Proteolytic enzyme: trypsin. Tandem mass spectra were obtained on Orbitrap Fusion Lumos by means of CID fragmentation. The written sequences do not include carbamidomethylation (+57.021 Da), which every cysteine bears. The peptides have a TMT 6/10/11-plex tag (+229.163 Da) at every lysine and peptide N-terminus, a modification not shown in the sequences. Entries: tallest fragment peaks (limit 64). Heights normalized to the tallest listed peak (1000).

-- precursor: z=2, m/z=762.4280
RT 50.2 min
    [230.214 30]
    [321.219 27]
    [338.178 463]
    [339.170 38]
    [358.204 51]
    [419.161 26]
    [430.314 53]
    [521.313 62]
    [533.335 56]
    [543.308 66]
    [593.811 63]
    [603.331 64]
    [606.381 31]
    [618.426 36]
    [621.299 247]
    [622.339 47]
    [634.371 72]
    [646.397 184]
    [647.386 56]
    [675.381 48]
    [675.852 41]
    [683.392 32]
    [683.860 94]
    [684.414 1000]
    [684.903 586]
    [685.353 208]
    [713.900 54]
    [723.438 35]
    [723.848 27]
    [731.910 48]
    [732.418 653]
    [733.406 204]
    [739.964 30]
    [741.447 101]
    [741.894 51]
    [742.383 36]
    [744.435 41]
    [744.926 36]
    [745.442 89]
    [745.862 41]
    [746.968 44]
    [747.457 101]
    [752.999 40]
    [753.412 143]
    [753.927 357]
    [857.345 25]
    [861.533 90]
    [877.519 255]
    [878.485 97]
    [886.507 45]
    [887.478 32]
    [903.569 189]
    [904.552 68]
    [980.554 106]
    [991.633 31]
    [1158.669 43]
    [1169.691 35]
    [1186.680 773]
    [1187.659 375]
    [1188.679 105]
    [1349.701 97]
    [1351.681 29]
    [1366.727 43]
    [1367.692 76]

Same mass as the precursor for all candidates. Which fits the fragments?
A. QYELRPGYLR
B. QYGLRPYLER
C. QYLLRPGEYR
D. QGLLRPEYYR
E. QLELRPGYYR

QYLLRPGEYR, candidate C. Tally of matched b and y ions: 2 for A, 2 for B, 8 for C, 4 for D and 4 for E.

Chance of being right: 99%
Peak identities: 338.178 (y2); 606.381 (a3); 621.299 (y5); 634.371 (b3); 675.381 (b9(2+)); 747.457 (b4); 753.412 (precursor-H2O(2+)); 753.927 (precursor-NH3(2+)); 886.507 (b5-NH3); 903.569 (b5); 1158.669 (a8); 1169.691 (b8-NH3); 1186.680 (b8); 1349.701 (b9)